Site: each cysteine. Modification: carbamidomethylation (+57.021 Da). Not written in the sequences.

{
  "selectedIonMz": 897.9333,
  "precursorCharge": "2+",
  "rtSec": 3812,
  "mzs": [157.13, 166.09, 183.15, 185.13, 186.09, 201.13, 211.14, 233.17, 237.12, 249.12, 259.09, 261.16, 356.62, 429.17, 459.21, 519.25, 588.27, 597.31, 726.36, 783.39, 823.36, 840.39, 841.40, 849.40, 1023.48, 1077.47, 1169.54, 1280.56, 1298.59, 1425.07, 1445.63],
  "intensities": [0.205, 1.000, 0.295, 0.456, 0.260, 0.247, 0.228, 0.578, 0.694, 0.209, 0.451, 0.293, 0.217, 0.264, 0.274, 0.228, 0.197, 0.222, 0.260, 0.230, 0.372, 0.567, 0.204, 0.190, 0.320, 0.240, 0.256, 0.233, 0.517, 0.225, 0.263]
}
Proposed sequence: ANQDSGPGLSLEEFIAF 0.99
Mods: none
Theoretical neutral mass: 1793.8472 Da
Error: +2.7 ppm
Organism: Homo sapiens
Measured neutral mass: 1793.852 Da
Peptide ends: one end was not made by the enzyme
Order not fixed by the main ion series: A1-N2, Q3-D4, S5-L9, S10-E12, F14-I15
Assignments: 157.13 is internal IA-CO | 166.09 is y1 | 185.13 is internal IA | 186.09 is b2 | 201.13 is internal LS | 233.17 is internal FI-CO | 237.12 is y2 | 259.09 is internal EE | 261.16 is internal FI | 429.17 is b4 | 459.21 is internal SLEE | 823.36 is b9-NH3 | 840.39 is b9 | 1023.48 is b11-NH3 | 1169.54 is b12 | 1280.56 is b13-H2O | 1298.59 is b13

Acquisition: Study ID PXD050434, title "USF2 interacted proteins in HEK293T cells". Species: Homo sapiens. Experimental condition: strain: HEK293T; material: cells; genotype: overexpression of GFP-USF2; treatment: GFP-Trap pull-down (bait GFP-USF2); extract: GFP-Trap eluate. Digestion of the proteins employed trypsin. Tandem mass spectra were obtained on Orbitrap Exploris 240 by means of HCD fragmentation.